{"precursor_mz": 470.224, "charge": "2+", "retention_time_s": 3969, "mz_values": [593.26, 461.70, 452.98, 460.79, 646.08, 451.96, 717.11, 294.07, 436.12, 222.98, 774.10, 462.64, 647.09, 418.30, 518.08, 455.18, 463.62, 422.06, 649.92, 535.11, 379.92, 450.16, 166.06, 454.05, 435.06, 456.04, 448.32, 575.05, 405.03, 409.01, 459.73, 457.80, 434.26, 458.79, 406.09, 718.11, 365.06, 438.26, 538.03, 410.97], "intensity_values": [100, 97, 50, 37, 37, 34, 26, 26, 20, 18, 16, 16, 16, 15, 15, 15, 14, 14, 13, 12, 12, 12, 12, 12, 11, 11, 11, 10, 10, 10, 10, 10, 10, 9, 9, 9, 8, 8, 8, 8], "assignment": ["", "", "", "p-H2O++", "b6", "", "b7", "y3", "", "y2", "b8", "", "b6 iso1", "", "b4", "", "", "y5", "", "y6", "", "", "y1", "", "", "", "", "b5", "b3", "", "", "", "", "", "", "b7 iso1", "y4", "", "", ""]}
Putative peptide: WAM(+15.99)LGAAGF (firm)
Mods: oxidation on M3
Chemical formula: C44H62N10O11S
Calculated mass: 938.4320 Da
Share of listed intensity explained: 34%
Neutral mass: 938.433 Da
Specificity: one end was not made by the enzyme
Residues whose order the peaks leave open: W1-M3

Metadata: The proteins had been digested by trypsin. The spectra were recorded with CID fragmentation. The fragment scans are low resolution (about ±0.5 m/z).